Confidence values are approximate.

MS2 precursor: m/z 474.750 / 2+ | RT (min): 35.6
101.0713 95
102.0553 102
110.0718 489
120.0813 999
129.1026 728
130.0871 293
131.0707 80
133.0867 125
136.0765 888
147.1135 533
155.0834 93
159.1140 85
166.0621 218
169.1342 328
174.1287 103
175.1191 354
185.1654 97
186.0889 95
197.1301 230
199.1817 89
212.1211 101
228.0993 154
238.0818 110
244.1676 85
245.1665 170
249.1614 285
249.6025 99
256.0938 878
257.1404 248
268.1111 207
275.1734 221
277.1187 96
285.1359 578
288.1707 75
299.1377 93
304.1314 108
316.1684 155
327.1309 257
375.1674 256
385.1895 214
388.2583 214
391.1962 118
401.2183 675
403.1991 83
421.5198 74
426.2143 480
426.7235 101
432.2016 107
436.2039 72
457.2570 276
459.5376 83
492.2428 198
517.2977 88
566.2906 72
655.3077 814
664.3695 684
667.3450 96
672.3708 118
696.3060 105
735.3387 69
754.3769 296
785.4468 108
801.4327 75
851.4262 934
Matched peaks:
102.06	imm. E
110.07	imm. H
120.08	imm. F
129.10	y1-H2O
130.09	y1-NH3
147.11	y1
257.14	a2
275.17	y3
285.14	b2
388.26	y4
401.22	y7^2
432.20	b3
517.30	y5
664.37	y6
801.43	y7
Best match: FHFEIGAK
Reliability: 0.99
Competing matches: none found
Molecular formula: C46H65N11O11
Matched intensity: 37%
Bond coverage: 6 of 7
Organism: Saccharomyces cerevisiae

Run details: Derived from Saccharomyces cerevisiae. Recorded for this sample: material: mitochondria; method: Orbitrap Exploris 480, DDA positive mode. The proteins underwent trypsin digestion.